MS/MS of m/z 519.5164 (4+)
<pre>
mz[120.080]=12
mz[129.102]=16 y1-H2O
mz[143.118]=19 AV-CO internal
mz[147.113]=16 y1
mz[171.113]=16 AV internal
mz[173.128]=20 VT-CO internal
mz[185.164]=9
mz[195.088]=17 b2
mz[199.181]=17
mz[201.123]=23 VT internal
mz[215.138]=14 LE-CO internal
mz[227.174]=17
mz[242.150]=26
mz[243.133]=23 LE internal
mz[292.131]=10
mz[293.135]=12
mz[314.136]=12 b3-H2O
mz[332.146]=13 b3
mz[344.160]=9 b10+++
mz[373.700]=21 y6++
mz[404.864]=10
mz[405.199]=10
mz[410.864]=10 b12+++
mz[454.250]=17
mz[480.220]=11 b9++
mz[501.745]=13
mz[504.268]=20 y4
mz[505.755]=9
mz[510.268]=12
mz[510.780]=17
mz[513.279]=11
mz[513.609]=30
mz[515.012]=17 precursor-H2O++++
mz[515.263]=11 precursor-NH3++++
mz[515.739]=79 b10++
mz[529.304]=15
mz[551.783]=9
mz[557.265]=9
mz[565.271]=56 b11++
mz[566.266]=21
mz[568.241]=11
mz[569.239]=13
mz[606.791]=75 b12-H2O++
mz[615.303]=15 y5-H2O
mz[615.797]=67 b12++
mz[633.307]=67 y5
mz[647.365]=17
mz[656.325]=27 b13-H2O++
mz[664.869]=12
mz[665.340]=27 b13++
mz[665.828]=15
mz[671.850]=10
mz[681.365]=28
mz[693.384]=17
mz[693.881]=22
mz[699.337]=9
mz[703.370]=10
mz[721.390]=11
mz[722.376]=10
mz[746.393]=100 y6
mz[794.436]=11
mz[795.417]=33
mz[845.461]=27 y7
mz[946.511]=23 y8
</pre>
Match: GHHPKSGEEAVTVLEDLEK, very strong, 99%
Mods: none
Chemical formula: C89H143N25O32
Calculated monoisotopic mass: 2074.0331 Da
Backbone bonds with an ion: 10 of 18
Precursor neutral mass: 2074.036 Da

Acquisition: Ions fragmented via HCD. Sample: chemically synthesised peptides.